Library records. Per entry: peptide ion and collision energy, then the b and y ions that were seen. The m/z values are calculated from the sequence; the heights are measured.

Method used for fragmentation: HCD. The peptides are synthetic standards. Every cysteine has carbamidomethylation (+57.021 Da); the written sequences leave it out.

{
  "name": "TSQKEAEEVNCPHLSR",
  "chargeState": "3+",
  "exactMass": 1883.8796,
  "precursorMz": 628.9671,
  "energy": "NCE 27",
  "masses": [175.119, 189.087, 256.651, 262.151, 305.177, 317.146, 375.235, 385.192, 442.214, 445.241, 452.206, 491.748, 501.741, 512.294, 556.269, 558.762, 574.283, 609.347, 620.791, 638.777, 645.320, 656.309, 720.830, 755.833, 769.377, 774.363, 784.878, 812.375, 848.907, 855.891, 883.420, 892.423, 903.405, 982.489, 1002.474, 1111.531, 1116.517, 1240.574, 1276.547, 1311.611, 1440.654],
  "heights": [5, 11, 6, 18, 32, 6, 11, 13, 20, 6, 11, 17, 4, 11, 21, 12, 13, 100, 14, 15, 7, 29, 39, 11, 30, 13, 54, 4, 10, 4, 46, 5, 28, 8, 15, 4, 11, 2, 6, 2, 2],
  "ion": ["y1", "b2", "y4(2+)", "y2", "y5(2+)", "b3", "y3", "y6(2+)", "y7(2+)", "b4", "b8(2+)", "y8(2+)", "b9(2+)", "y4", "y9(2+)", "b10(2+)", "b5", "y5", "y10(2+)", "b11(2+)", "b6", "y11(2+)", "y12(2+)", "b13(2+)", "y6", "b7", "y13(2+)", "b14(2+)", "y14(2+)", "b15(2+)", "y7", "y15(2+)", "b8", "y8", "b9", "y9", "b10", "y10", "b11", "y11", "y12"]
}

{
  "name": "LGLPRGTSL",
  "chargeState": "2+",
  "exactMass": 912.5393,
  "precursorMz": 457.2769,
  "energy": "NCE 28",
  "masses": [132.102, 171.113, 219.134, 284.197, 315.682, 320.182, 372.224, 391.730, 533.304, 537.351, 630.357, 695.420, 743.441, 782.452, 800.462],
  "heights": [7, 10, 5, 4, 7, 1, 7, 1, 2, 1, 100, 6, 12, 9, 48],
  "ion": ["y1", "b2", "y2", "b3", "y6(2+)", "y3", "y7(2+)", "b8(2+)", "y5", "b5", "y6", "b7", "y7", "b8", "y8"]
}

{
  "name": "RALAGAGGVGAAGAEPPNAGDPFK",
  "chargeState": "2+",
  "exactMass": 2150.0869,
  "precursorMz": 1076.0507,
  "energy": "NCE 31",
  "masses": [147.113, 294.181, 341.230, 391.234, 412.267, 506.261, 540.325, 563.282, 634.320, 748.362, 753.437, 810.458, 845.415, 880.937, 881.495, 942.468, 952.532, 1009.554, 1071.510, 1080.591, 1199.569, 1209.633, 1270.606, 1306.686, 1517.782, 1588.819, 1645.840, 1760.867],
  "heights": [9, 9, 2, 100, 2, 5, 3, 10, 9, 3, 6, 3, 7, 3, 6, 75, 10, 5, 4, 10, 4, 91, 2, 6, 4, 4, 3, 39],
  "ion": ["y1", "y2", "b3", "y3", "b4", "y4", "b6", "y5", "y6", "y7", "b9", "b10", "y8", "b21(2+)", "b11", "y9", "b12", "b13", "y10", "b14", "y12", "b15", "y13", "b16", "b18", "b19", "b20", "b21"]
}